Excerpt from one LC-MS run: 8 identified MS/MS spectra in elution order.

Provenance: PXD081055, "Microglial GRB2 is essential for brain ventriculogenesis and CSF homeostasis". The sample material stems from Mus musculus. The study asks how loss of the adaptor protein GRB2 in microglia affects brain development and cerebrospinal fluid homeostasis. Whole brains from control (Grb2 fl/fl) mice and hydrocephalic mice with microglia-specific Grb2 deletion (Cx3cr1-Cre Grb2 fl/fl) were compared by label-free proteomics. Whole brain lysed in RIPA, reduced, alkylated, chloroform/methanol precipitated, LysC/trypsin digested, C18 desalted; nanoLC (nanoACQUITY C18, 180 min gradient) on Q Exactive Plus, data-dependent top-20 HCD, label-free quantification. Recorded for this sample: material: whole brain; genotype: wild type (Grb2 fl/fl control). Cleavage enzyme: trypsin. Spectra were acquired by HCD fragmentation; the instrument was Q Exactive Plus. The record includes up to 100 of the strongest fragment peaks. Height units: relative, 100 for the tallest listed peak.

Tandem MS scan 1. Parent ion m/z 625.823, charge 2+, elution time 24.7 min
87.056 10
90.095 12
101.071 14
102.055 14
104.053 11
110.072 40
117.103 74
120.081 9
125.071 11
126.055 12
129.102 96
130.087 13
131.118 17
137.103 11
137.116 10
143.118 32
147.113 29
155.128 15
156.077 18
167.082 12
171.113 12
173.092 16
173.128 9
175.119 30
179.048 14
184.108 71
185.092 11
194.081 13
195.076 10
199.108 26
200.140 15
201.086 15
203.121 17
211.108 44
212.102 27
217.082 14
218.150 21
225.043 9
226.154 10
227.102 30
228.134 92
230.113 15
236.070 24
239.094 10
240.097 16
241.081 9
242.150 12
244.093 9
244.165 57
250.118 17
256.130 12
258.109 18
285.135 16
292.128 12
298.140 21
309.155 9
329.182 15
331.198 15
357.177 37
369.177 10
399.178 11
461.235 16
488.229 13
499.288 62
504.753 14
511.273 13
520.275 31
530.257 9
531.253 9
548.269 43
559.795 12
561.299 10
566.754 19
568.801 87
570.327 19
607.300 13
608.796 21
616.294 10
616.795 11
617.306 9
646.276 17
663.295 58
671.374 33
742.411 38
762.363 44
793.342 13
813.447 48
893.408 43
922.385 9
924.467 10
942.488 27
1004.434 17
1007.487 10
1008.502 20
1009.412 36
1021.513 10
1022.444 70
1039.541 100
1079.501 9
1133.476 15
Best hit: NPPEAATAPASPK (confidence 0.99)
Assigned peaks: {"a1": 87.056, "imm(E)": 102.055, "y1-H2O": 129.102, "y1-NH3": 130.087, "y1": 147.113, "a2": 184.108, "b2-NH3": 195.076, "b2": 212.102, "y2-H2O": 226.154, "y2": 244.165, "PAS internal": 256.130, "b3-NH3": 292.128, "PEA internal": 298.140, "b3": 309.155, "y3": 331.198, "PEAA internal": 369.177, "y5": 499.288, "y11-H2O^2": 511.273, "y11^2": 520.275, "y12-H2O^2": 559.795, "y12^2": 568.801, "y6": 570.327, "parent-NH3^2": 617.306, "y7": 671.374, "y8": 742.411, "y9": 813.447, "y10": 942.488, "b11": 1007.487, "y11": 1039.541}
Further peaks fit a co-eluting peptide: VQEMVDSNEAK, 2+, precursor 625.29. Ions: y2 218.150, b2 228.134, b3 357.177, y4 461.235, y5 548.269, y6 663.295, y7 762.363, y8 893.408, y9 1022.444

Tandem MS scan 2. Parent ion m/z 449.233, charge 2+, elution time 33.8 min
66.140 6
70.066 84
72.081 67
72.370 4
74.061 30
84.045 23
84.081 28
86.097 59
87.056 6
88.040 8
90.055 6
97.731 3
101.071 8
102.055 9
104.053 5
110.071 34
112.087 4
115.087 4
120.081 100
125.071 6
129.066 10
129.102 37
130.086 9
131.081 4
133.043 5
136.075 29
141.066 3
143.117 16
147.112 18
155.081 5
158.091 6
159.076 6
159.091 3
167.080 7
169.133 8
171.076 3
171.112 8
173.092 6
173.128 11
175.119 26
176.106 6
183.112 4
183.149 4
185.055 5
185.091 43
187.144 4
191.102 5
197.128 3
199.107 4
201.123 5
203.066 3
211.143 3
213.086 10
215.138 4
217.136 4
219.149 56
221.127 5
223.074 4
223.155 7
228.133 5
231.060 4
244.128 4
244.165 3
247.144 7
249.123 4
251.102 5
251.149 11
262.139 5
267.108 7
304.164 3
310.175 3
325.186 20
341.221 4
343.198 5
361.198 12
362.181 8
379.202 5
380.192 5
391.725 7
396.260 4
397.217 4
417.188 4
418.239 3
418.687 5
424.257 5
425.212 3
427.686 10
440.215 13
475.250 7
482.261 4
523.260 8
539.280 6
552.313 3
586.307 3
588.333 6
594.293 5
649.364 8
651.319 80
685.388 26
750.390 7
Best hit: FVGAANYR (confidence 0.98)
Assigned peaks: {"imm(V)": 72.081, "imm(N)": 87.056, "imm(R-NH3)": 112.087, "imm(F)": 120.081, "imm(Y)": 136.075, "y1-NH3": 158.091, "y1": 175.119, "a2": 219.149, "VGA internal": 228.133, "b2": 247.144, "y4^2": 262.139, "b3": 304.164, "y4": 523.260, "y5": 594.293, "y6": 651.319, "y7": 750.390}

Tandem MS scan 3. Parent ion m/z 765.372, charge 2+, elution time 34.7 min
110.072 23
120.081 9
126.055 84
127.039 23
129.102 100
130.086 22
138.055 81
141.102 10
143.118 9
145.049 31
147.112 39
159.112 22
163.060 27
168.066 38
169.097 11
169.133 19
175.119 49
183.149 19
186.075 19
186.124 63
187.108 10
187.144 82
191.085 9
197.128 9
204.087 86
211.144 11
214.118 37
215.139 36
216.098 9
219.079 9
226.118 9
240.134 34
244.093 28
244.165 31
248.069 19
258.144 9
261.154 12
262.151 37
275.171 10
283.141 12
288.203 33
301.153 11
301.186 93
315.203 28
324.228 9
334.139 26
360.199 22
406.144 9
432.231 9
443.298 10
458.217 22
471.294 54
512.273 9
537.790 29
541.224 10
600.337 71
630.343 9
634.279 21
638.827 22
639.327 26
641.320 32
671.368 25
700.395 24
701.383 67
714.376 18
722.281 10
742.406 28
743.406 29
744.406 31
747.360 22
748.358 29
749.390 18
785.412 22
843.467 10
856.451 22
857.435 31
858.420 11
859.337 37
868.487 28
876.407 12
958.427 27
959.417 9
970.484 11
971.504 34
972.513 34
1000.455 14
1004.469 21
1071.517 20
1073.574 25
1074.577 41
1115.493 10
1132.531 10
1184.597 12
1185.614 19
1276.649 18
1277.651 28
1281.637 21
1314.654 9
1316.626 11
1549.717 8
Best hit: NVSMQNAANEPVQK (confidence 0.99)
Assigned peaks: {"y1-H2O": 129.102, "y1-NH3": 130.086, "y1": 147.112, "a2": 186.124, "b2": 214.118, "y2-NH3": 258.144, "y2": 275.171, "b3-H2O": 283.141, "b3": 301.153, "y4": 471.294, "y5": 600.337, "y6": 714.376, "y7": 785.412, "y8": 856.451, "y9": 970.484, "y12": 1316.626}

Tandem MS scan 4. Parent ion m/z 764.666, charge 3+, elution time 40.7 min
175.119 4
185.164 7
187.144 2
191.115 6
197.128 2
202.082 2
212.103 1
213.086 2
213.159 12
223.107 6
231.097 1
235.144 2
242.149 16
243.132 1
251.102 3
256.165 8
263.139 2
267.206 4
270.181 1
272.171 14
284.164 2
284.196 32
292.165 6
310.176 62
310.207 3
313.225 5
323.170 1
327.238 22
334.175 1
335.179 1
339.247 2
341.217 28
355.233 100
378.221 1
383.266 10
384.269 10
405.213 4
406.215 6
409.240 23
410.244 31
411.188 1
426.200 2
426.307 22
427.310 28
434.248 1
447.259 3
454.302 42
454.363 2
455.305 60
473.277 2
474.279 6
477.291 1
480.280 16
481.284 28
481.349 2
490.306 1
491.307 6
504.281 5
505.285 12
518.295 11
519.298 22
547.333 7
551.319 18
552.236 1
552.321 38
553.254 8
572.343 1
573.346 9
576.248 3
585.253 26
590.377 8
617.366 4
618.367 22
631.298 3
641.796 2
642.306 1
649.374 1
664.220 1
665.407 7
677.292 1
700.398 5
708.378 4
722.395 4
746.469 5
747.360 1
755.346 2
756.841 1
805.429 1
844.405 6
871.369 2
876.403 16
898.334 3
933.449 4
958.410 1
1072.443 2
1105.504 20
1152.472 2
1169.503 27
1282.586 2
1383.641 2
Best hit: YSNSDNVETIPNSGHM[Oxidation]EEPR (confidence 0.90)
Assigned peaks: {"y1": 175.119, "a2": 223.107, "b2": 251.102, "y2": 272.171, "y10-CH4SO^2": 553.254, "y10-H2O^2": 576.248, "y10^2": 585.253, "y11^2": 641.796, "b6-NH3": 664.220, "y5": 677.292, "y13^2": 756.841, "y7": 871.369, "y8": 958.410, "y9": 1072.443, "y10-CH4SO": 1105.504, "y10-NH3": 1152.472, "y10": 1169.503, "y11": 1282.586, "y12": 1383.641}

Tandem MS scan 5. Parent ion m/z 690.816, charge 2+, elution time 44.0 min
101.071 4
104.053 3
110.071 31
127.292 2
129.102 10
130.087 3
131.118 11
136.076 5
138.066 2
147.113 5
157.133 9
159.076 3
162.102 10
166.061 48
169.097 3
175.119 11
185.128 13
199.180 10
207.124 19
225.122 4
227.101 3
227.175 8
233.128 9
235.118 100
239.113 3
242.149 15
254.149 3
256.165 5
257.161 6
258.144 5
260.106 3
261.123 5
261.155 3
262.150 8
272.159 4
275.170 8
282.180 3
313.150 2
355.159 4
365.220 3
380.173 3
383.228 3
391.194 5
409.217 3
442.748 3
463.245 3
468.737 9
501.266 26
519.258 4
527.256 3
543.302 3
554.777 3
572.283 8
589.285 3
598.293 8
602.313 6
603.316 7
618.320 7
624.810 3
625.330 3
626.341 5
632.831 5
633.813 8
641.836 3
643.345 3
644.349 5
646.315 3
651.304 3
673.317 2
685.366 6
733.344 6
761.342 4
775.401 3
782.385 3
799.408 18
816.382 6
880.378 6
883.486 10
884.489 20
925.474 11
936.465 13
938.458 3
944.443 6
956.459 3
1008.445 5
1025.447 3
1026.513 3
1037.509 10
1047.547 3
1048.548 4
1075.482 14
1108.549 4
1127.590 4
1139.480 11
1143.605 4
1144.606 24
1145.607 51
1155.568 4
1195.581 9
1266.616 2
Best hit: LQMQM[Oxidation]DNLESR (confidence 0.90)
Assigned peaks: {"imm(Q)": 101.071, "imm(M)": 104.053, "y1": 175.119, "b2-NH3": 225.122, "b2": 242.149, "y2": 262.150, "y3": 391.194, "y5": 618.320, "y6": 733.344, "y7-CH4SO": 816.382, "y7": 880.378, "y8-CH4SO": 944.443, "y8": 1008.445, "y9-CH4SO": 1075.482, "y9": 1139.480}
Further peaks fit a co-eluting peptide: PHPYPALTPEQK, 2+, precursor 689.36. Ions: y1 147.113, b2 235.118, y2 275.170, y4 501.266, y5 602.313, y8 883.486, y10 1143.605

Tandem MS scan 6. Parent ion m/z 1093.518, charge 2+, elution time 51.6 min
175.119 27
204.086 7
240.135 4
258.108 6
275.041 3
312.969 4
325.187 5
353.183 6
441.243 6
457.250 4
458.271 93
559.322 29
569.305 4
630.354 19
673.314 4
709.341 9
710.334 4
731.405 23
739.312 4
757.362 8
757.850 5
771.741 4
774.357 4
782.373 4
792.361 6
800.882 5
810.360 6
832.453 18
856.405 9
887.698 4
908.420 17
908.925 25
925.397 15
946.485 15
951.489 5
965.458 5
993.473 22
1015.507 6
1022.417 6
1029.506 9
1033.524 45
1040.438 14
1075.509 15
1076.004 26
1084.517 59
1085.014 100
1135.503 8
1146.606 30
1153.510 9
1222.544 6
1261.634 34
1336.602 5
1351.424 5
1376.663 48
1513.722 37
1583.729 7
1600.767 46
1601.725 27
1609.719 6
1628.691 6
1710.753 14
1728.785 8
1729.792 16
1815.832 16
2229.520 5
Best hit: EAGLSQSHDDLSNTTATPSVR (confidence 0.99)
Assigned peaks: {"y1": 175.119, "b3": 258.108, "b4-H2O": 353.183, "y4-NH3": 441.243, "y4": 458.271, "y5": 559.322, "y6": 630.354, "b7": 673.314, "y7": 731.405, "y14^2": 757.362, "a8": 782.373, "b8-H2O": 792.361, "y15^2": 800.882, "b8": 810.360, "y8": 832.453, "y16-NH3^2": 856.405, "y17^2": 908.420, "y17^2+i": 908.925, "b9": 925.397, "y9": 946.485, "y19^2": 993.473, "y10-H2O": 1015.507, "b10-H2O": 1022.417, "y10": 1033.524, "b10": 1040.438, "parent-H2O^2": 1084.517, "parent-NH3^2": 1085.014, "b11-H2O": 1135.503, "y11": 1146.606, "b11": 1153.510, "b12-H2O": 1222.544, "y12": 1261.634, "y13": 1376.663, "y14": 1513.722, "y15-NH3": 1583.729, "y15": 1600.767, "b16-H2O": 1609.719, "b17-H2O": 1710.753, "b17": 1728.785, "b17+i": 1729.792, "y17": 1815.832}

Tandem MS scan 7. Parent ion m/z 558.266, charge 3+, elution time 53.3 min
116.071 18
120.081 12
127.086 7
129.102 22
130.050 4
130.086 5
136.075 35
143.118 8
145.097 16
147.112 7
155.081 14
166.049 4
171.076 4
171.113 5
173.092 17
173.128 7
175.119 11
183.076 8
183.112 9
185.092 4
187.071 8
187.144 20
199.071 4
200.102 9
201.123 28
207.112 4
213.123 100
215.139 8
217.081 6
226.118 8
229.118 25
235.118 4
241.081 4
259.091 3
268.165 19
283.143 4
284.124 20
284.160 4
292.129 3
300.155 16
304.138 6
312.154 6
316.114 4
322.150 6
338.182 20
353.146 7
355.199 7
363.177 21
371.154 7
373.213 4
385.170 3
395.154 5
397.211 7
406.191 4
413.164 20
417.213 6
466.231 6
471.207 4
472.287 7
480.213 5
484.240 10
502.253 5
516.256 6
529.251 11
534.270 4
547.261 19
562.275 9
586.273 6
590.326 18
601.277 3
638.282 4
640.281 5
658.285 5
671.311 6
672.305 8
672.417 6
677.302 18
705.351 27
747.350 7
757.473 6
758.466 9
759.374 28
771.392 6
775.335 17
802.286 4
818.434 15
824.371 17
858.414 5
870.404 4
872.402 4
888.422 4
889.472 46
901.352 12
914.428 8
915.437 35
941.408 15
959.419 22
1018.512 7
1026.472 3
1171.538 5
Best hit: ATLSEPGEEPQHPSPP (confidence 0.99)
Assigned peaks: {"y1": 116.071, "a2": 145.097, "b2-H2O": 155.081, "b2": 173.092, "y2": 213.123, "b3-H2O": 268.165, "EPG internal": 284.124, "y3": 300.155, "HPS-H2O internal": 304.138, "GEE internal": 316.114, "HPS internal": 322.150, "b4-H2O": 355.199, "PQH internal": 363.177, "SEPG internal": 371.154, "b4": 373.213, "y4": 397.211, "EPGE internal": 413.164, "b5-H2O": 484.240, "b5": 502.253, "y5-H2O": 516.256, "y5": 534.270, "PQHPS internal": 547.261, "y11^2": 586.273, "PGEEPQ internal": 638.282, "y7": 759.374, "y8-H2O": 870.404, "y8": 888.422, "y11": 1171.538}

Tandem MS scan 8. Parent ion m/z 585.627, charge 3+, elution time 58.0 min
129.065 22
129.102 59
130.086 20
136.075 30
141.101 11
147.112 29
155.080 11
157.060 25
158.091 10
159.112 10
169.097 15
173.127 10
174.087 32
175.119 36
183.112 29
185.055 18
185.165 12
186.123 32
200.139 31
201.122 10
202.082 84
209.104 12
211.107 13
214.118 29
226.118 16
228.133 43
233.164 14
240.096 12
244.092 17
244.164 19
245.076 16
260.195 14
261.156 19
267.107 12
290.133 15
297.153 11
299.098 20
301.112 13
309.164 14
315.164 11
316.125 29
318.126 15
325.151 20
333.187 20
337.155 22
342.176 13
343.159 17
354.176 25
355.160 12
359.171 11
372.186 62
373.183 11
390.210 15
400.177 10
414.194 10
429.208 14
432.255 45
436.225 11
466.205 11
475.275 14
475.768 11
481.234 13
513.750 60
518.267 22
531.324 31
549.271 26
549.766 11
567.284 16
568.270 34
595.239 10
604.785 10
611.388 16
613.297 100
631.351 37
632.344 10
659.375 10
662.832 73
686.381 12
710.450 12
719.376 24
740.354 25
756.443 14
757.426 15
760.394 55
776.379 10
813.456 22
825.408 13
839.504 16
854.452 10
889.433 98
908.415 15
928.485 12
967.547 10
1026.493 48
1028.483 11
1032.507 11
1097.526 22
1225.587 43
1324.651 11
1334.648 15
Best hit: INDAVANEDGPQVVTGR (confidence 0.99)
Assigned peaks: {"y1-NH3": 158.091, "y1": 175.119, "a2": 200.139, "b2-NH3": 211.107, "b2": 228.133, "NDA internal": 301.112, "a3": 315.164, "b3-H2O": 325.151, "y3": 333.187, "b3": 343.159, "b4": 414.194, "y4": 432.255, "y5": 531.324, "y12-NH3^2": 613.297, "y6": 659.375, "y13-NH3^2": 662.832, "y8": 813.456, "y9": 928.485, "y12-NH3": 1225.587, "y13-NH3": 1324.651}